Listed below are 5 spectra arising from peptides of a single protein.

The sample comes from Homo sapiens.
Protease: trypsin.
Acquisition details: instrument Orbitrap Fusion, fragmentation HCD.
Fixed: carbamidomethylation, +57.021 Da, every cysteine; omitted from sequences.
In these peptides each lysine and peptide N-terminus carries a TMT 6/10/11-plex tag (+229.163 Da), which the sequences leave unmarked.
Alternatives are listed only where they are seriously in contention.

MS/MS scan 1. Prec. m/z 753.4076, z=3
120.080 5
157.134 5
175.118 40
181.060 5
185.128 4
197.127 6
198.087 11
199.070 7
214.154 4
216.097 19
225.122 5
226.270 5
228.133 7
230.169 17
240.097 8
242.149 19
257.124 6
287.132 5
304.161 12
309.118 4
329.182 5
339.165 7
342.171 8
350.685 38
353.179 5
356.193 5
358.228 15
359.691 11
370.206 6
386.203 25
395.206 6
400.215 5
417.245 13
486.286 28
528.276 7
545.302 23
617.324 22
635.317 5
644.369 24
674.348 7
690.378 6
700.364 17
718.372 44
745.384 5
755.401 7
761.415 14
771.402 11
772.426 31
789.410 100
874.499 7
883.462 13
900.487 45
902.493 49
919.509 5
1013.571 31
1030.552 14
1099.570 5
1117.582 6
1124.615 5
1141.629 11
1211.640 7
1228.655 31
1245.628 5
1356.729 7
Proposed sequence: QQMTALQSQLQQVQLER
Posterior probability: 0.99
Marked peaks: 157.134 [internal AL-CO] | 175.118 [y1] | 185.128 [internal AL] | 198.087 [internal QS-H2O] | 214.154 [internal LQ-CO] | 216.097 [internal QS] | 228.133 [internal QV] | 230.169 [tag ion] | 242.149 [internal LQ] | 257.124 [internal QQ] | 287.132 [y2-NH3] | 304.161 [y2] | 329.182 [internal LQS] | 356.193 [internal QQV] | 358.228 [b1] | 370.206 [internal QLQ] | 400.215 [y3-NH3] | 417.245 [y3] | 486.286 [b2] | 528.276 [y4-NH3] | 545.302 [y4] | 617.324 [b3] | 644.369 [y5] | 690.378 [a4] | 700.364 [b4-H2O] | 718.372 [b4] | 755.401 [y6-NH3] | 761.415 [a5] | 771.402 [b5-H2O] | 772.426 [y6] | 789.410 [b5] | 874.499 [a6] | 883.462 [y7-NH3] | 900.487 [y7] | 902.493 [b6] | 1013.571 [y8] | 1030.552 [b7] | 1099.570 [b8-H2O] | 1117.582 [b8] | 1141.629 [y9] | 1211.640 [y10-NH3] | 1228.655 [y10] | 1356.729 [y11]

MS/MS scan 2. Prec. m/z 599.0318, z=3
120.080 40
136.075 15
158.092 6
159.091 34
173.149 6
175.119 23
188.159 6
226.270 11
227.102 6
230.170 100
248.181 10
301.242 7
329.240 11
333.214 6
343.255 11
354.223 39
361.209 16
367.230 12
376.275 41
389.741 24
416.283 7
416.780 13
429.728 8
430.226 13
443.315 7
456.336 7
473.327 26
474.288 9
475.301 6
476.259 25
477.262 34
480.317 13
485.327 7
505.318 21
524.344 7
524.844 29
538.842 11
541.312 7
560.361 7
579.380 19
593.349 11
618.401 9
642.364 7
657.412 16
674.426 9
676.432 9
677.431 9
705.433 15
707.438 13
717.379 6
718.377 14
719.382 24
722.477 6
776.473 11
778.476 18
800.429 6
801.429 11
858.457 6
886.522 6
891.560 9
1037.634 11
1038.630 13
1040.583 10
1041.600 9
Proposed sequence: HLVQALQASLEK
Posterior probability: 0.99
Marked peaks: 230.170 [tag ion] | 354.223 [b4²⁺] | 367.230 [b1] | 376.275 [y1] | 389.741 [b5²⁺] | 480.317 [b2] | 505.318 [y2] | 579.380 [b3] | 618.401 [y3] | 705.433 [y4] | 707.438 [b4] | 776.473 [y5] | 778.476 [b5] | 886.522 [y6-H2O] | 891.560 [b6]

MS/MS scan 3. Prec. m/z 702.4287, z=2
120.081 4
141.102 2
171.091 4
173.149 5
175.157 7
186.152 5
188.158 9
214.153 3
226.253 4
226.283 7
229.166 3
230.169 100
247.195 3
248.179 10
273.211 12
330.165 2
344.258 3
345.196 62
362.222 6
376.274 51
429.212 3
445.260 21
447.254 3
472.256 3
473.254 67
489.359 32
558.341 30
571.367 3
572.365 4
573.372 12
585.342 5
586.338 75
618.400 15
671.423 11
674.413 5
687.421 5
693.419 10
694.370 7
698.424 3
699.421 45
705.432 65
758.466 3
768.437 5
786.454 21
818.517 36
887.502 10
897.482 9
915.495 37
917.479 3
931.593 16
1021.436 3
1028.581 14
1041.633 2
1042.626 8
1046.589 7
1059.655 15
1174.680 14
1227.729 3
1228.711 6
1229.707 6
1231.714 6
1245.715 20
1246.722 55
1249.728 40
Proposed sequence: DQLISELK
Posterior probability: 0.99
Marked peaks: 230.169 [tag ion] | 330.165 [internal ISE] | 345.196 [b1] | 376.274 [y1] | 445.260 [a2] | 473.254 [b2] | 489.359 [y2] | 558.341 [a3] | 586.338 [b3] | 618.400 [y3] | 671.423 [a4] | 687.421 [y4-H2O] | 693.419 [prec-H2O²⁺] | 699.421 [b4] | 705.432 [y4] | 768.437 [b5-H2O] | 786.454 [b5] | 818.517 [y5] | 887.502 [a6] | 897.482 [b6-H2O] | 915.495 [b6] | 931.593 [y6] | 1028.581 [b7] | 1042.626 [y7-NH3] | 1059.655 [y7]

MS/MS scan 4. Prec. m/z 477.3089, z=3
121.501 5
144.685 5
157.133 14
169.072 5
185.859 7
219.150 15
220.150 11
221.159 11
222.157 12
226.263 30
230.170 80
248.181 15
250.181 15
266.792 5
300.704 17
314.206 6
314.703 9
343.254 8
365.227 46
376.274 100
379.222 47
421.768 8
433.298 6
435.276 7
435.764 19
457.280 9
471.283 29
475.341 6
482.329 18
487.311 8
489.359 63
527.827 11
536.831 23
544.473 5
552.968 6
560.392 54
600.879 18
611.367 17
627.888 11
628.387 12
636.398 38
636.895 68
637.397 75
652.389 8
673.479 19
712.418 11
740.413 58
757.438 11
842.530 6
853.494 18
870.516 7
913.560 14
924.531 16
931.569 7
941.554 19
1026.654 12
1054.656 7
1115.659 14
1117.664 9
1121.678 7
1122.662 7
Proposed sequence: LREELAIK
Posterior probability: 0.99
Marked peaks: 230.170 [tag ion] | 250.181 [b2²⁺] | 314.703 [b3²⁺] | 343.254 [b1] | 376.274 [y1] | 379.222 [b4²⁺] | 435.764 [b5²⁺] | 457.280 [y6-H2O²⁺] | 471.283 [b6²⁺] | 482.329 [b2-NH3] | 489.359 [y2] | 527.827 [b7²⁺] | 560.392 [y3] | 611.367 [b3-NH3] | 628.387 [b3] | 673.479 [y4] | 740.413 [b4-NH3] | 757.438 [b4] | 842.530 [a5] | 853.494 [b5-NH3] | 870.516 [b5] | 913.560 [y6-H2O] | 924.531 [b6-NH3] | 931.569 [y6] | 941.554 [b6] | 1026.654 [a7] | 1054.656 [b7]

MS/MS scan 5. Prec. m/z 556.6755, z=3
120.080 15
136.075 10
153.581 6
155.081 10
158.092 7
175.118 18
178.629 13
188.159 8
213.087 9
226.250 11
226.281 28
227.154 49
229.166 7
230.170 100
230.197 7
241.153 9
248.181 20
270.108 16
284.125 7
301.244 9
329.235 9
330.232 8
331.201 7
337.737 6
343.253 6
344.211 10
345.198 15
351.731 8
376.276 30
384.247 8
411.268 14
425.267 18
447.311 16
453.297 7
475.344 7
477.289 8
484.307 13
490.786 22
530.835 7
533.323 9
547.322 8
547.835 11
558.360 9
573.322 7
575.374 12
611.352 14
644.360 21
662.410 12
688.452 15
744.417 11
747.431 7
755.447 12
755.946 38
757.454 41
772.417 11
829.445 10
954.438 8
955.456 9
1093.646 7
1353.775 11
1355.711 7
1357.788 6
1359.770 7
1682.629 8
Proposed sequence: DKFMLQAK
Posterior probability: 0.99
Marked peaks: 120.080 [imm(F)] | 230.170 [tag ion] | 345.198 [b1] | 351.731 [b2²⁺] | 376.276 [y1] | 425.267 [b3²⁺] | 447.311 [y2] | 490.786 [b4²⁺] | 547.322 [b5²⁺] | 575.374 [y3] | 611.352 [b6²⁺] | 662.410 [y7²⁺] | 688.452 [y4] | 1093.646 [b5]

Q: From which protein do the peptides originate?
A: Golgin subfamily A member 3 (GOLGA3, Q08378).

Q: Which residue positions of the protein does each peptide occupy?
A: QQMTALQSQLQQVQLER (538-554), LREELAIK (813-820), DQLISELK (863-870), HLVQALQASLEK (1172-1183), DKFMLQAK (1345-1352).

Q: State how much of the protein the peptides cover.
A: 4% of the sequence (53 out of 1498 residues).